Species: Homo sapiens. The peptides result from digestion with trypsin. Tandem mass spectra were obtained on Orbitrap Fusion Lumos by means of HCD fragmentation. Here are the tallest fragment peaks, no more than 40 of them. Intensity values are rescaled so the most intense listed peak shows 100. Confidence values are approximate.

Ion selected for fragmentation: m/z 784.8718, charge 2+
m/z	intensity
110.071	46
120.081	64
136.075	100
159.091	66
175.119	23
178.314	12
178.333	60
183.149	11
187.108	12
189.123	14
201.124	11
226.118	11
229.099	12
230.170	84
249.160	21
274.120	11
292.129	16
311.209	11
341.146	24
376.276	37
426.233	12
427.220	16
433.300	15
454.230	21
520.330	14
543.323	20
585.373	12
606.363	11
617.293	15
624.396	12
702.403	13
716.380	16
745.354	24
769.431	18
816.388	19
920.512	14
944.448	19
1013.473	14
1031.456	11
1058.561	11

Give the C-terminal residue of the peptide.
That is glycine (G).

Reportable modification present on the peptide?
No.

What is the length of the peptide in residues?
Its length is 14 residues.

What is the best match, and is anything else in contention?
DPAGIYQAQSWYLG 0.99

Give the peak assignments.
189.12: y2
341.15: b4
454.23: b5
617.29: b6
745.35: b7
816.39: b8
944.45: b9
1013.47: b10-H2O
426.23: a5
226.12: internal PAG
136.08: immonium Y
159.09: immonium W

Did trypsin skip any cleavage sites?
There are none.

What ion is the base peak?
m/z 136.075: immonium Y, the immonium ion of tyrosine.

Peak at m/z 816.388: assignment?
Peak m/z 816.388 -> b8: the first 8 residues (DPAGIYQA), charge 1+.